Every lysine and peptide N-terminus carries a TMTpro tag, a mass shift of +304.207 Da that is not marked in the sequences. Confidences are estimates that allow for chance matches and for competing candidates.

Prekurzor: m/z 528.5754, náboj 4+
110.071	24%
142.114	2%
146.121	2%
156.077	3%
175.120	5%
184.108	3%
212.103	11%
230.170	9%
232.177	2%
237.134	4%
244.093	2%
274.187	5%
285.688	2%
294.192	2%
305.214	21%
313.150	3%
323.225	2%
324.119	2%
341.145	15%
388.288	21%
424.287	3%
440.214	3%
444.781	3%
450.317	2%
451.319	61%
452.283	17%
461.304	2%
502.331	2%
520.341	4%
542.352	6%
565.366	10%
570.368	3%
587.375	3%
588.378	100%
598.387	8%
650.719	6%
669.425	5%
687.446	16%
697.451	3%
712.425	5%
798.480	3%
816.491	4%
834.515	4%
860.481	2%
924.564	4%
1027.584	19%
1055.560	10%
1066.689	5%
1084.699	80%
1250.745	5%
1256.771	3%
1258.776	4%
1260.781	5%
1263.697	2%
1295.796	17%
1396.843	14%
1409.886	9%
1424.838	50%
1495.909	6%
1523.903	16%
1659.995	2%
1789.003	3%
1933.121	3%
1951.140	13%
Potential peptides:
1) FISKPNEVHK	99%
Modified residues: only the fixed ones; Chemical formula: C79[13C]21H162N18[15N]6O24; Matched intensity: 75%; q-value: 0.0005; Protein: Immunoglobulin heavy constant mu (Ighm, P01872); Protein positions: 318-327; Order not fixed by the main ion series: S3-K4, P5-N6
Fragment assignments: {"110.07": "immonium H", "184.11": "int. PN-28", "212.10": "int. PN", "237.13": "int. VH", "244.09": "int. NE", "305.21": "intact tag", "341.15": "int. PNE", "424.29": "a1", "440.21": "int. PNEV", "451.32": "y1", "452.28": "b1", "502.33": "int. SK-18", "520.34": "int. SK", "565.37": "b2", "570.37": "y2-18", "588.38": "y2", "687.45": "y3", "798.48": "y4-18", "816.49": "y4", "1027.58": "y6", "1066.69": "b4-18", "1084.70": "b4", "1295.80": "b6", "1396.84": "a7", "1424.84": "b7", "1495.91": "a8", "1523.90": "b8", "1660.00": "y9"}

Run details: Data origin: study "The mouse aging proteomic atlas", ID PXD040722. The sample under study is from Mus musculus. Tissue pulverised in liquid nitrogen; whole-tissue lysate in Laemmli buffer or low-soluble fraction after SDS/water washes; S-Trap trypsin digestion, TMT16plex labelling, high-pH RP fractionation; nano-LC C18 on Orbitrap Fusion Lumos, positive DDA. Recorded for this sample: strain: C57BL/6J; genotype: wild type; mixed in run: ages 6, 15, 24 and 30 months. Peptides were generated by digestion with trypsin. Acquisition was done on Orbitrap Fusion Lumos.